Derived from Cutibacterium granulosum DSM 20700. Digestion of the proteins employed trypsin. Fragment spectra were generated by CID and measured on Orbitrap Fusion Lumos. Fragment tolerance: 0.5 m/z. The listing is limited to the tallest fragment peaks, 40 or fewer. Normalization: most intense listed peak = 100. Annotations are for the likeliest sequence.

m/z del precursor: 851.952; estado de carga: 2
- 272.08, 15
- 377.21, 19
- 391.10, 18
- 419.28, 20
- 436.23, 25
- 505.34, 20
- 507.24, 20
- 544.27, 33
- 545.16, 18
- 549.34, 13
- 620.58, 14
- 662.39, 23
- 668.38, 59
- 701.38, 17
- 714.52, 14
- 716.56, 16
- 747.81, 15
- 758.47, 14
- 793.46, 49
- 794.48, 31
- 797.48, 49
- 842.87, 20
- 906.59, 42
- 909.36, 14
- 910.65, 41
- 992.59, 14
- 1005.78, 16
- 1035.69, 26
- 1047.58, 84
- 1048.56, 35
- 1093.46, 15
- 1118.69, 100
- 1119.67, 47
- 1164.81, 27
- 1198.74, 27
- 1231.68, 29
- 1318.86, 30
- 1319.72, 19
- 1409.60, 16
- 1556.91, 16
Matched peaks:
377.21 → y(3)
505.34 → y(4)
668.38 → y(5)
714.52 → b(13)++
716.56 → y(12)++
793.46 → b(8)
794.48 → b(8) isotope
797.48 → y(6)
842.87 → parent-H2O++
906.59 → b(9)
910.65 → y(7)
1035.69 → b(10)
1047.58 → y(8)
1048.56 → y(8) isotope
1118.69 → y(9)
1119.67 → y(9) isotope
1198.74 → b(11)
1231.68 → y(10)
1318.86 → y(11)
1319.72 → y(11) isotope
1556.91 → b(14)
Ranking:
  GITISIAHIEYQTEK - 99%
Formula: C76H123N19O25
Share of listed intensity explained: 69%
Bonds covered: 12 of 14
Organism: Cutibacterium granulosum
Observed mass: 1701.889 Da
Order not fixed by the main ion series: G1-T3